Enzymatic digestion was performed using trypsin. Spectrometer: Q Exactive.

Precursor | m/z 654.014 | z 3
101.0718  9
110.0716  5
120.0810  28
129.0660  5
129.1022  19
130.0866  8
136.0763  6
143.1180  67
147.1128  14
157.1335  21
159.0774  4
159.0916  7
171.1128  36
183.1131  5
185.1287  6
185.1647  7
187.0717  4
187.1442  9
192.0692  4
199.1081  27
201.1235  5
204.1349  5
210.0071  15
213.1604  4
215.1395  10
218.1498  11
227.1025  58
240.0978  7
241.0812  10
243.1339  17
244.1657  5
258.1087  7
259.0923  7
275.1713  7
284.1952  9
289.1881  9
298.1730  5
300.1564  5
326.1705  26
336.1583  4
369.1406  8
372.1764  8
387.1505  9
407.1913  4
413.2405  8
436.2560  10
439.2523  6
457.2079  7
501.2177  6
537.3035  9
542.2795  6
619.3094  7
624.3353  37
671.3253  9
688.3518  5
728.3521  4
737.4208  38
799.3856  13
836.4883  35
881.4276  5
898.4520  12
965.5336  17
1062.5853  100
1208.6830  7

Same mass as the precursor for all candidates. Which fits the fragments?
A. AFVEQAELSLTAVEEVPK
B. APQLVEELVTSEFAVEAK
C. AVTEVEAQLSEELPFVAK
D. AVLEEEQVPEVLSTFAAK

AVLEEEQVPEVLSTFAAK, candidate D.

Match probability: 0.99
Identified fragments: y1 = 147.1128 | y2 = 218.1498 | y3 = 289.1881 | y4 = 436.2560 | y5 = 537.3035 | y6 = 624.3353 | y7 = 737.4208 | y8 = 836.4883 | y9 = 965.5336 | y10 = 1062.5853 | b2 = 171.1128 | b3 = 284.1952 | b4 = 413.2405 | b5 = 542.2795 | b6 = 671.3253 | b7 = 799.3856 | b8 = 898.4520 | y1-18 = 129.1022 | y1-17 = 130.0866 | y2-17 = 201.1235 | b8-17 = 881.4276 | a2 = 143.1180 | VL-28 internal = 185.1647 | PE-28 internal = 199.1081 | VL internal = 213.1604 | LE-28 internal = 215.1395 | PE internal = 227.1025 | EQ-18 internal = 240.0978 | EE-18 internal = 241.0812 | LE internal = 243.1339 | EQ internal = 258.1087 | EE internal = 259.0923 | VPE internal = 326.1705 | STF internal = 336.1583 | EEQ-18 internal = 369.1406 | LEE internal = 372.1764 | EEQ internal = 387.1505 | STFA internal = 407.1913 | PEVL internal = 439.2523 | LEEE internal = 501.2177 | immonium Q = 101.0718 | immonium F = 120.0810